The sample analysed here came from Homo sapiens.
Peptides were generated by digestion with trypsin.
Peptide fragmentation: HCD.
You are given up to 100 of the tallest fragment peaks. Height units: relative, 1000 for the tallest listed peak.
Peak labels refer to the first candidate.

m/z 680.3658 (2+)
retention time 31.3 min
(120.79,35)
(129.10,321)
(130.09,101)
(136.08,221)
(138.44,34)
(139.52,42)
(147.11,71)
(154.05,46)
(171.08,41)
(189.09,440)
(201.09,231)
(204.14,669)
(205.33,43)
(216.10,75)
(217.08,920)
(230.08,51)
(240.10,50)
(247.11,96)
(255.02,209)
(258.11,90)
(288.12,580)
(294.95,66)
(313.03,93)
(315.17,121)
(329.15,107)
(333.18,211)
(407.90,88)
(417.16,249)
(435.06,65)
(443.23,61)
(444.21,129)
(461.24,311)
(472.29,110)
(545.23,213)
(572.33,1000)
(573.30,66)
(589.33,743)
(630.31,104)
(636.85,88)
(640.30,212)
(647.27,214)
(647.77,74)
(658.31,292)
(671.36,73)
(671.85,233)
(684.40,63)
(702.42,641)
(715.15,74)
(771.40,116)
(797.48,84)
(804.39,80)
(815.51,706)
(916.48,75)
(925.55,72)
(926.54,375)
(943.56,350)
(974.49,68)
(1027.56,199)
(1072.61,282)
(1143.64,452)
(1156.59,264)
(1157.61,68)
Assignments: {"y1+ +K": 147.11, "y2+ +G": 204.14, "y3+ +E": 333.18, "y4+ +Q": 461.24, "y5+ +K": 589.33, "y6+ +L": 702.42, "y7+ +L": 815.51, "y8+ +Q": 943.56, "y8++": 472.29, "y9+ +E": 1072.61, "y10+ +A": 1143.64, "y10++": 572.33, "b2+ +SQ(+0.98)": 217.08, "b3+ +A": 288.12, "b4+ +E": 417.16, "b5+ +Q": 545.23, "b6+ +L": 658.31, "b9+ +LKQ": 1027.56, "b10+ +E": 1156.59, "y1-H2O+": 129.10, "y1-NH3+": 130.09, "y3-H2O+": 315.17, "y4-H2O+": 443.23, "y4-NH3+": 444.21, "y8-H2O+": 925.55, "y8-NH3+": 926.54, "b6-H2O+": 640.30, "a2+": 189.09, "prec-H2O++": 671.36, "prec-NH3++": 671.85, "int(Q(+0.98)A)": 201.09, "int(EQ-H2O)": 240.10, "int(EQ)": 258.11, "int(AEQ)": 329.15}
Suggested sequence: SQ(+0.98)AEQLLKQEGK [near certain, 99%]
Chemical formula: C57H98N16O22; From protein: Tyrosine-protein kinase BTK (BTK, Q06187); Order not shown by the fragments: S1-Q2